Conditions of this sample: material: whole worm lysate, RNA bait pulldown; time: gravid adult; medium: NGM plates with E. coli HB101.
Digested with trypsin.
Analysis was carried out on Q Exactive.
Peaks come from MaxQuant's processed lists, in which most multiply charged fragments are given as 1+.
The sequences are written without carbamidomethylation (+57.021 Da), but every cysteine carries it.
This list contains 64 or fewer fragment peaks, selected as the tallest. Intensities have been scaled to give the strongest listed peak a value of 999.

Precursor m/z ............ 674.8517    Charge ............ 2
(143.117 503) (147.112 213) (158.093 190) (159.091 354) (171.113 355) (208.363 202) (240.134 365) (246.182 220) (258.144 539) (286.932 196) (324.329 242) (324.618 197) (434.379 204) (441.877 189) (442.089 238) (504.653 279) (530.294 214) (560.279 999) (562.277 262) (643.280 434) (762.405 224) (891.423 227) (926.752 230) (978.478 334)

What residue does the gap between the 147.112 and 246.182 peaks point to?
For a gap of 99.070, the match is valine (V), with residue mass 99.068.

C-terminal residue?
Lysine, written K.

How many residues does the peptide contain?
Number of residues: 14.

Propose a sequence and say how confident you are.
GLSLSETVGSGDVK, 99%

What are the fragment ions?
143.117  a2+
147.112  y1+
171.113  b2+
240.134  b3-H2O+
246.182  y2+
258.144  b3+
562.277  y6+
762.405  y8+
978.478  y10+

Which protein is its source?
ABC transporter domain-containing protein (pmp-1, Q18597), residues 46 to 59.

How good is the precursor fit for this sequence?
Error +0.5 ppm vs. calculated m/z 674.8514.